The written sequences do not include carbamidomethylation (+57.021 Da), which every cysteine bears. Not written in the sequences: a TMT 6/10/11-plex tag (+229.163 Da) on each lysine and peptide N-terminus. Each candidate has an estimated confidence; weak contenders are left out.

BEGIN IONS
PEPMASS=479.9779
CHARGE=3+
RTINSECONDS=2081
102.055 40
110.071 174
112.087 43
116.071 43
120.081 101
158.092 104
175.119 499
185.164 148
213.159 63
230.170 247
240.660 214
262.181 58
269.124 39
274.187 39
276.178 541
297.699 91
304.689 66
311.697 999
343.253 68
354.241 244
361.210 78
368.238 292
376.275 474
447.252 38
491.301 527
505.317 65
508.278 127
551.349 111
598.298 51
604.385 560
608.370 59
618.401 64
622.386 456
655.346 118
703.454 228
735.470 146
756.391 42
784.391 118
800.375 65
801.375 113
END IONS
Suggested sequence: IHAAIVLDK
Confidence in the match: 0.99
Alternative assignments: nothing close
Mods: only the fixed ones; Molecular formula: C61[13C]8H118N14[15N]2O16; Theoretical neutral mass: 1436.9121 Da; Matched intensity: 69%; Bonds covered: 8 of 8; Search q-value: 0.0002; From protein: Type I-C CRISPR-associated protein Cas8c/Csd1 (cas8c, A0ABX6NI11); Residues: 31-39; Observed mass: 1436.912 Da; Residues whose order the peaks leave open: none
Peak assignments:
110.071,Imm-H
185.164,internal-IV-CO
213.159,internal-IV
230.170,intact tag
240.660,b2++
276.178,b3++
311.697,b4++
343.253,b1+
368.238,b5++
376.275,y1+
491.301,y2+
551.349,b3+
604.385,y3+
622.386,b4+
703.454,y4+
735.470,b5+

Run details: The sample is from Oceanidesulfovibrio marinus. The sample: run type: fraction series; strain: CS1; material: cells. The proteins had been digested by trypsin. Setup: Q Exactive Plus, HCD.